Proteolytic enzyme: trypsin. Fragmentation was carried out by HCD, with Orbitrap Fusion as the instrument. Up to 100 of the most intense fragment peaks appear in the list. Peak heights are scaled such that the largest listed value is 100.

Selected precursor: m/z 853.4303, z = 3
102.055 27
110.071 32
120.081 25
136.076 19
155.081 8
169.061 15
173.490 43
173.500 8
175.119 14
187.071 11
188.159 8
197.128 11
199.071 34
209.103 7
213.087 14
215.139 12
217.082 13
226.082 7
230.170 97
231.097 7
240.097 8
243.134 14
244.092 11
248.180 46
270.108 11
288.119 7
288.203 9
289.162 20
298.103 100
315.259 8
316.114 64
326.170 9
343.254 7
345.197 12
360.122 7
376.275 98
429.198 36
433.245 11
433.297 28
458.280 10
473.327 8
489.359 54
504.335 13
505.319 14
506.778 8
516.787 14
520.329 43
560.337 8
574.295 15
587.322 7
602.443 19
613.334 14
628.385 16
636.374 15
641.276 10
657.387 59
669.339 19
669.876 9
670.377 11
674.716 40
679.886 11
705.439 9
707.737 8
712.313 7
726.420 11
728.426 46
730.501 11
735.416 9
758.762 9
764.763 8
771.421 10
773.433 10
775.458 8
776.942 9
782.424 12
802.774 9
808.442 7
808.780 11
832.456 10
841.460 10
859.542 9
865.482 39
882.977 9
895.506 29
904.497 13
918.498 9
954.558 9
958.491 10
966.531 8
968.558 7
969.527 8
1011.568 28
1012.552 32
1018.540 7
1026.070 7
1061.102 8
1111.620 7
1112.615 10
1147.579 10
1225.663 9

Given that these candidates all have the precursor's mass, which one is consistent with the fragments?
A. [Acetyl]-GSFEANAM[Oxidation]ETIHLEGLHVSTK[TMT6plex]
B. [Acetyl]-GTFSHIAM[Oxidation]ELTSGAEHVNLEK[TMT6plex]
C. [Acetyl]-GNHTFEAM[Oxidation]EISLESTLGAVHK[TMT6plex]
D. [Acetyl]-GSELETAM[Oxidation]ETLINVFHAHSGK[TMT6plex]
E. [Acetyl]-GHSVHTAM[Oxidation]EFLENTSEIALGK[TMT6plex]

Best fit: D

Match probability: 99%
Labelled peaks:
  376.28 y1
  433.30 y2
  520.33 y3
  657.39 y4
  728.43 y5
  865.48 y6
  433.25 y6^2
  1012.55 y7
  506.78 y7^2
  1111.62 y8
  1225.66 y9
  613.33 y9^2
  669.88 y10^2
  726.42 y11^2
  776.94 y12^2
  841.46 y13^2
  187.07 b2
  316.11 b3
  429.20 b4
  832.46 y13-H2O^2
  169.06 b2-H2O
  298.10 b3-H2O
  641.28 b6-H2O
  712.31 b7-H2O
  288.12 a3
  197.13 int(TL-H2O)
  199.07 int(SE-H2O)
  209.10 int(HA)
  213.09 int(ET-H2O)
  215.14 int(TL)
  217.08 int(SE)
  231.10 int(ET)
  243.13 int(EL)
  102.06 imm. E
  110.07 imm. H
  120.08 imm. F
  230.17 intact tag
  670.38 y10^2 M+1
  1112.62 y8 M+1